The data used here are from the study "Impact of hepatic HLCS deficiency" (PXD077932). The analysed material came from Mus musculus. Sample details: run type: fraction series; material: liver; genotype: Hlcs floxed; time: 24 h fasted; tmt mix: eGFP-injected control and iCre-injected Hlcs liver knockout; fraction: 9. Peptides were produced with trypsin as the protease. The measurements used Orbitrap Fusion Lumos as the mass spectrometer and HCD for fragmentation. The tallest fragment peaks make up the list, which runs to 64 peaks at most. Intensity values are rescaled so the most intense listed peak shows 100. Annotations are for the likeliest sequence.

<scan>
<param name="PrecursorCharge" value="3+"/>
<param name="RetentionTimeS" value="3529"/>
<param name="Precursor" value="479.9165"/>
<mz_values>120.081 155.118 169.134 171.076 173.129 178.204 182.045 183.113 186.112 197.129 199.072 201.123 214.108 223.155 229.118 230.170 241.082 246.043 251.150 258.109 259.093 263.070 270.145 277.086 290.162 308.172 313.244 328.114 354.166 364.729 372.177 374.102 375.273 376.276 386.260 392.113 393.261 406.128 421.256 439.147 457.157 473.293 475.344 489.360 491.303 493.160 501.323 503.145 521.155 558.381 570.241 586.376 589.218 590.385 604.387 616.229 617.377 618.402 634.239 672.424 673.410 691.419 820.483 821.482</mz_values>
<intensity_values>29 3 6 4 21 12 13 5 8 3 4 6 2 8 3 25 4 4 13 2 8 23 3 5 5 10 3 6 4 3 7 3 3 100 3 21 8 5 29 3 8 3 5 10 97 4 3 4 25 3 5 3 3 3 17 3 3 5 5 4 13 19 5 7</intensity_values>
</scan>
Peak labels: 376.276 -> y1; 491.303 -> y2; 604.387 -> y3; 691.419 -> y4; 263.070 -> b2; 392.113 -> b3; 521.155 -> b4; 634.239 -> b5; 473.293 -> y2-H2O; 586.376 -> y3-H2O; 673.410 -> y4-H2O; 199.072 -> b2-CH4SO; 328.114 -> b3-CH4SO; 374.102 -> b3-H2O; 457.157 -> b4-CH4SO; 503.145 -> b4-H2O; 570.241 -> b5-CH4SO; 616.229 -> b5-H2O; 493.160 -> a4; 173.129 -> int(LS-CO); 183.113 -> int(LS-H2O); 201.123 -> int(LS); 229.118 -> int(LD); 241.082 -> int(EE-H2O); 259.093 -> int(EE); 277.086 -> int(M[Oxidation]E); 354.166 -> int(EEL-H2O); 372.177 -> int(EEL); 406.128 -> int(M[Oxidation]EE); 230.170 -> tag ion
Peptide: DM[Oxidation]EELLSLDK[TMT6plex] (99%)
Mods: oxidation on M2 and a TMT 6/10/11-plex tag on K10
Formula: C58[13C]4H105N12[15N]O23S
Monoisotopic mass: 1436.7272 Da
Cleavages seen: 8 of 9
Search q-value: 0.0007